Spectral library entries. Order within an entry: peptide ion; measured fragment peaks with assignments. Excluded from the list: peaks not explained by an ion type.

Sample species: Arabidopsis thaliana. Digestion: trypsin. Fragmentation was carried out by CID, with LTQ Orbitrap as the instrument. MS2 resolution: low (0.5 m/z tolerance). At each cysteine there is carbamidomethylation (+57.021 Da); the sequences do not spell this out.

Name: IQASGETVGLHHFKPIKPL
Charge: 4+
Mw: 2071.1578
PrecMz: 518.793
Mz: [242.2, 567.5, 587.6, 611.4, 644.2, 693.7]
intensity: [43, 37, 96, 999, 206, 35]
annotation: ["b_2", "y_5", "y_16+++", "y_17+++", "y_11++", "y_12++"]
Probability correct: 0.99